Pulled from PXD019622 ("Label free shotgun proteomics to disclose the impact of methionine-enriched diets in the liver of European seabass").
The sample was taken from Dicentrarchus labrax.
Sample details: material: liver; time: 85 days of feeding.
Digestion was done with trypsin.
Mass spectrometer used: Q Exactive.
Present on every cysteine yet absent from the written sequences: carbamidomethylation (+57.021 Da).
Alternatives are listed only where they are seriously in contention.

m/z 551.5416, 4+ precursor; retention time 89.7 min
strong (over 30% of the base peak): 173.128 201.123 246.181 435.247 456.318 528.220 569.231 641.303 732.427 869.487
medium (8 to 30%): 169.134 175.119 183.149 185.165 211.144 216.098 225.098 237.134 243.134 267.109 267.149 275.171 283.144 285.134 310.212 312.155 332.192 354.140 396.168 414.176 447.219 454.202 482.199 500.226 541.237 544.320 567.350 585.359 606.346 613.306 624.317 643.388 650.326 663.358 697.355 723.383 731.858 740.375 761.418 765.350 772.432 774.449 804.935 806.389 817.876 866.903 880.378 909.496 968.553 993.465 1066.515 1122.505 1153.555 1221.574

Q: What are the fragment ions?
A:
* 246.181 = y2
* 456.318 = y4
* 585.359 = y5
* 732.427 = y6
* 869.487 = y7
* 435.247 = y7^2
* 968.553 = y8
* 663.358 = y11^2
* 761.418 = y13^2
* 804.935 = y14^2
* 697.355 = y18^3
* 201.123 = b2
* 993.465 = b9
* 567.350 = y5-H2O
* 312.155 = b3-NH3
* 173.128 = a2
* 310.212 = internal-PLV
* 354.140 = internal-EHS
* 396.168 = internal-HFE-H2O
* 414.176 = internal-HFE
* 482.199 = internal-SQEH

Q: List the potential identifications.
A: ISQEHSPVDLEVHFEPLVK (confident, 99%)

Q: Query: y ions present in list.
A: y2, y4, y5, y6, y7, y8, y11, y13, y14 and y18.

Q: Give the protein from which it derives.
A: Protein phosphatase 2, regulatory subunit A, beta b (A0A8C4F9Q7), residues 121 to 139; number of other genes with the same peptide: 6.

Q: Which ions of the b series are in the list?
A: b2 and b9.